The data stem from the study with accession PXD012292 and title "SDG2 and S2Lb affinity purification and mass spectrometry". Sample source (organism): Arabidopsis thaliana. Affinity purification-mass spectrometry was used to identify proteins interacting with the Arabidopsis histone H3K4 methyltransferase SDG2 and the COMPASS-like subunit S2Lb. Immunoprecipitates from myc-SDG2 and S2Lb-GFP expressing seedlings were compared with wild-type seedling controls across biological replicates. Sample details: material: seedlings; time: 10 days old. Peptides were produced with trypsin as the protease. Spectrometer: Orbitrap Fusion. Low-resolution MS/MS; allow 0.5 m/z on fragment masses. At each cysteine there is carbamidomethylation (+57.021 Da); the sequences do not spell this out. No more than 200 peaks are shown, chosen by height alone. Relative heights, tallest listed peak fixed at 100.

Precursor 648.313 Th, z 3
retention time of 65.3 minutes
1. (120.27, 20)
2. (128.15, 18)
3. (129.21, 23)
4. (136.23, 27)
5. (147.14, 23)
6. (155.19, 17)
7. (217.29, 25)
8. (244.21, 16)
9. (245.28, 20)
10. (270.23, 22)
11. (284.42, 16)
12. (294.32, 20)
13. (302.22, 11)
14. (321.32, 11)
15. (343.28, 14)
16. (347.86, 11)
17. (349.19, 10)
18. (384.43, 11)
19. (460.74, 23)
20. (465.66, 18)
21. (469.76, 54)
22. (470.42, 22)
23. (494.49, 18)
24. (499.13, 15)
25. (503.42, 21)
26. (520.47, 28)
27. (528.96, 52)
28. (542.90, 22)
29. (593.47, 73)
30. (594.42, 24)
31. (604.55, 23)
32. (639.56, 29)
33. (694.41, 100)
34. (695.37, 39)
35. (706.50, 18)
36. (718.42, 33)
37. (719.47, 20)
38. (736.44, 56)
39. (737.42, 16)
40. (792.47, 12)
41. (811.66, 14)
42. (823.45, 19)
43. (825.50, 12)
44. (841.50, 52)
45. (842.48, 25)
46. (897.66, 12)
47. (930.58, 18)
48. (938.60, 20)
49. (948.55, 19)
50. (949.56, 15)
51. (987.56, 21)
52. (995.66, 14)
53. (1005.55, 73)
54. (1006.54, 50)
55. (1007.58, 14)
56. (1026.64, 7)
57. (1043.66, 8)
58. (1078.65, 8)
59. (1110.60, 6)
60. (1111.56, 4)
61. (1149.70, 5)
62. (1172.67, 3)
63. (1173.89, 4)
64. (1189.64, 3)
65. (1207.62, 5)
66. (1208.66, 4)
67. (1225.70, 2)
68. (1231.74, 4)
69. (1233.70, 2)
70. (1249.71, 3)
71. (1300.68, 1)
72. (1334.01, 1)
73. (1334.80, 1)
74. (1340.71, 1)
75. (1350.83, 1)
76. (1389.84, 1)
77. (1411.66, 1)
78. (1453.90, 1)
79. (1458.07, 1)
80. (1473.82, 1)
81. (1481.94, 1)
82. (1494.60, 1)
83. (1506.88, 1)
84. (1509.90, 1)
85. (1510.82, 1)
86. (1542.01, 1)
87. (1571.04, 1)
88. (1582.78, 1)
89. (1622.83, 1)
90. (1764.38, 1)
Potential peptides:
1. [Acetyl]-LNLHSEPDGPFTGNGAFK, more likely than not
Marked peaks: 120.27 imm(F), 128.15 a1, 129.21 y1-18, 147.14 y1, 270.23 b2, 294.32 y2, 347.86 y7^2+, 469.76 y9^2+, 494.49 b9-18^2+, 503.42 b9^2+, 520.47 b4, 542.90 b10-18^2+, 593.47 y6, 594.42 y6 13C, 604.55 y12^2+, 694.41 y7, 695.37 y7 13C, 718.42 b6-18, 719.47 b6-18 13C, 736.44 b6, 737.42 b6 13C, 823.45 y8-18, 825.50 b16^2+, 841.50 y8, 842.48 y8 13C, 930.58 b8-18, 938.60 y9, 948.55 b8, 949.56 b8 13C, 987.56 b9-18, 995.66 y10, 1005.55 b9, 1006.54 b9 13C, 1110.60 y11, 1111.56 y11 13C, 1189.64 y12-18, 1207.62 y12, 1208.66 y12 13C, 1231.74 b11-18, 1249.71 b11